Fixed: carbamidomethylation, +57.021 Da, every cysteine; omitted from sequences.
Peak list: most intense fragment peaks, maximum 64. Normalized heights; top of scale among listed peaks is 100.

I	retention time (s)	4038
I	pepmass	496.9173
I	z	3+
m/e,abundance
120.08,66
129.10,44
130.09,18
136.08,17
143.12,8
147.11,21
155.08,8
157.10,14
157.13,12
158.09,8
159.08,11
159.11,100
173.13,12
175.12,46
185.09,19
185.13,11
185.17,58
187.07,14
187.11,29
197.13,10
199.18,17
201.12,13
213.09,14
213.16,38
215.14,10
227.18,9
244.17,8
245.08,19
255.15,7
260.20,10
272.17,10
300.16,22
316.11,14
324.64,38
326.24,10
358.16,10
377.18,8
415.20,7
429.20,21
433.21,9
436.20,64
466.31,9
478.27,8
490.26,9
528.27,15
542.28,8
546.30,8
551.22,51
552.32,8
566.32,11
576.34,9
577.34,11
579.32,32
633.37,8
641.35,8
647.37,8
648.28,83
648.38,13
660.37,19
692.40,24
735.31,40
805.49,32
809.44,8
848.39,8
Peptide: IVLADEISPDTCR (99%)
PTMs: only the fixed ones; Chemical formula: C62H105N17O23S; Calculated monoisotopic mass: 1487.7290 Da; Matched intensity: 39%; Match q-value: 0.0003
Interpreted peaks: 158.09 (y1-NH3) | 175.12 (y1) | 185.17 (a2) | 213.16 (b2) | 300.16 (internal LAD) | 316.11 (internal ADE) | 324.64 (y5++) | 326.24 (b3) | 358.16 (internal DEI) | 429.20 (internal LADE) | 436.20 (y3) | 551.22 (y4) | 641.35 (b6) | 648.28 (y5) | 735.31 (y6) | 848.39 (y7)

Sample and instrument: For digestion, trypsin was used. Instrument: Q Exactive; fragmentation: HCD.